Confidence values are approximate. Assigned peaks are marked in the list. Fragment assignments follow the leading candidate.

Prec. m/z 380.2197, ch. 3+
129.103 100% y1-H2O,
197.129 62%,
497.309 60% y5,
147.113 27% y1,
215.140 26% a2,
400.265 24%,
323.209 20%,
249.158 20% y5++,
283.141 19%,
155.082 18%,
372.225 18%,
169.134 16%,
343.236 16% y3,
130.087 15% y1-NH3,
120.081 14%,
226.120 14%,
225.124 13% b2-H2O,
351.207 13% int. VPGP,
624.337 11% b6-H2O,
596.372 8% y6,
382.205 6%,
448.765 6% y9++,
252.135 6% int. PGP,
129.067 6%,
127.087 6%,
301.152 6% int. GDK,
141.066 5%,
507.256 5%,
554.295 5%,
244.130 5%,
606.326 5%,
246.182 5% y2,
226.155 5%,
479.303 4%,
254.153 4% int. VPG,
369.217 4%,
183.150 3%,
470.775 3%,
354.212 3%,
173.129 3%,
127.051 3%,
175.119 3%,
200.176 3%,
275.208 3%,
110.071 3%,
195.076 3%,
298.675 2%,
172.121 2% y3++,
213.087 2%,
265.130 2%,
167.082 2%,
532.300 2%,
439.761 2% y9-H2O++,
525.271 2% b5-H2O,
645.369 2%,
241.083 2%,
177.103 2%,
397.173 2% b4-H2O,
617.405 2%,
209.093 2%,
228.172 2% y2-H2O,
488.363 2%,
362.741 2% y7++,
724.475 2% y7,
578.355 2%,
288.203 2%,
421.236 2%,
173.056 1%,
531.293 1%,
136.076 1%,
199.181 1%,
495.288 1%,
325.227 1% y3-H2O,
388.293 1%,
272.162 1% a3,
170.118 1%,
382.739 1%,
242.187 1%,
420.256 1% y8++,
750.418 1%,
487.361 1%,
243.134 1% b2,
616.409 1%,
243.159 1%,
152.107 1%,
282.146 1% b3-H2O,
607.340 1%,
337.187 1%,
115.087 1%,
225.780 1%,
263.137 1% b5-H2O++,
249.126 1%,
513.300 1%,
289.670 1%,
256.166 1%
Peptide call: ELGDKVPGPVK [confident]
Modifications: none | Chemical formula: C51H87N13O16 | Theoretical neutral mass: 1137.6394 Da | Precursor mass error: -1.8 ppm | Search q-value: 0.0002 | Order not shown by the fragments: E1-L2, P7-G8

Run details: The digesting enzyme was trypsin. Fragmentation was done with HCD.